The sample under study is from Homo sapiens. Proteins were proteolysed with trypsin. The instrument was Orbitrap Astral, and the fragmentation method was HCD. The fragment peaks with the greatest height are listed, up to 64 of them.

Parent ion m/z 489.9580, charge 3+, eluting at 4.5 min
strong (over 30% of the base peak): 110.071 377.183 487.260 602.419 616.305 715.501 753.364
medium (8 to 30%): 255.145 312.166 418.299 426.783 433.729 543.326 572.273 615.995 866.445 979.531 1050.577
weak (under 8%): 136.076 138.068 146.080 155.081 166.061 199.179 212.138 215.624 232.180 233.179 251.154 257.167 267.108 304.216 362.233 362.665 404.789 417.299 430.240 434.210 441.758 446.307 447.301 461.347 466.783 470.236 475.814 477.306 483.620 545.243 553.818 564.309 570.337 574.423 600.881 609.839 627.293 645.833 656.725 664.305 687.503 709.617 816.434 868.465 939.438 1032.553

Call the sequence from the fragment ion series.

Precursor neutral mass is 1466.852 Da (m/z 489.9580, charge state 3+).

In the y series, reading runs from the C-terminus and begins at water plus a proton (19.018):
y? 430.240: +411.222 = a gap of unknown composition
y? 487.260: +57.020 = G
y? 616.305: +129.045 = E
y? 753.364: +137.059 = H
y? 866.445: +113.081 = L/I
y? 979.531: +113.086 = L/I
y? 1050.577: +71.046 = A
Between the last y ion and the whole peptide (MH+): 417.28 = L/I with the terminal +304.21

The b ions, taken from the N-terminus, build up from a proton (1.007):
b1 418.299: +417.292 = L/I with the terminal +304.21
b3 602.419: +184.120 = a gap that could be A + L/I
b4 715.501: +113.082 = L/I

Sequence with mass gaps: [TMTpro]-LALLHEG[gap 411.222]. L stands for leucine or isoleucine, which have the same mass.

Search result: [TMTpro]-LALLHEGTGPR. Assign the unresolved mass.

TGPR accounts for the 411.222 gap (calc. 411.223).
Its calculated mass is 1466.853 Da, and the precursor gives 1466.852.

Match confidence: confident
Interpreted peaks: {"imm H": 110.071, "internal GP": 155.081, "y4^2": 215.624, "y2-NH3": 255.145, "internal HE": 267.108, "y3-NH3": 312.166, "y7^2": 377.183, "b1": 418.299, "b5^2": 426.783, "y4": 430.240, "y8^2": 433.729, "a2": 461.347, "y5-NH3": 470.236, "y5": 487.260, "b8^2": 570.337, "a3": 574.423, "b3": 602.419, "y6": 616.305, "a4": 687.503, "b4": 715.501, "y7": 753.364, "y8": 866.445, "y9": 979.531, "y10-H2O": 1032.553, "y10": 1050.577}